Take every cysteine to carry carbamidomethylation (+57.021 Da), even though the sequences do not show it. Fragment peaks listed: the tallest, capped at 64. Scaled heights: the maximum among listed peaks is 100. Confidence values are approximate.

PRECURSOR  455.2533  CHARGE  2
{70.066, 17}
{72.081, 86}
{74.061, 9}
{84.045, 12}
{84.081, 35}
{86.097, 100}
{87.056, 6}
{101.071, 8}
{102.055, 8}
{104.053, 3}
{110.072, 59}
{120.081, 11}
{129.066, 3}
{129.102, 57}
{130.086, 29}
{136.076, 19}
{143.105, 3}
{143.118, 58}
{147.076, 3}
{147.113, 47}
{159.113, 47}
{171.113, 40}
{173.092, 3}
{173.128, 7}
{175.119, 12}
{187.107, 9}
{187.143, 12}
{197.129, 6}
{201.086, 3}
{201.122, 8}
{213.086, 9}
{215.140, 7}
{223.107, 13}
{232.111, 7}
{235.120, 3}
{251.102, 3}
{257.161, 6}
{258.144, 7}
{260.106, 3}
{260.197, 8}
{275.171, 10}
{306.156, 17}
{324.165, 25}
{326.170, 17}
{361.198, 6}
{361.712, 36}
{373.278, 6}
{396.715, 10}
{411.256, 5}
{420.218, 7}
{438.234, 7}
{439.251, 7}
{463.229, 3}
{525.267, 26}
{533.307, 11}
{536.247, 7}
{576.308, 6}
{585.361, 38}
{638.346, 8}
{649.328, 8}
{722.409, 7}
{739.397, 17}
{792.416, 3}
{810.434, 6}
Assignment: VATLSYQK (confidence 0.90)
PTMs: none | Theoretical neutral mass: 908.4967 Da | Error: -5.1 ppm | Backbone bonds with an ion: 7 of 7 | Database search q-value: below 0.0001 | Source protein: DNA replication licensing factor MCM4 (A0A7M7G9M3) | Position in protein: 831-838 | Species: Nasonia vitripennis | Neutral mass: 908.492 Da
Ions assigned: y1 147.11 | y2 275.17 | y3 438.23 | y4 525.27 | y5 638.35 | y6 739.40 | y7 810.43 | b2 171.11 | y1-H2O 129.10 | y1-NH3 130.09 | y2-H2O 257.16 | y2-NH3 258.14 | y6-H2O²⁺ 361.20 | y7-H2O²⁺ 396.72 | a2 143.12 | int AT 173.09 | int LS-CO 173.13 | int TL-CO 187.14 | int TL-H2O 197.13 | int LS 201.12 | int TL 215.14 | int SY-CO 223.11 | int SY 251.10 | imm V 72.08 | imm T 74.06 | imm Q-NH3 84.05 | imm K-NH3 84.08 | imm L/I 86.10 | imm Q 101.07 | imm Y 136.08
Further peaks fit a co-eluting peptide: SVHPDILK (2+, m/z 454.76): b2 187.11 | y2 260.20 | b3 324.17 | y3 373.28 | b5 536.25 | y5 585.36 | b6 649.33

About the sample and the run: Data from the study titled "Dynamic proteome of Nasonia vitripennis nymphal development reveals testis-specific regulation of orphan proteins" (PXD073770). Derived from Nasonia vitripennis. Protein digestion was performed with trypsin. The mass spectrometer was Q Exactive HF.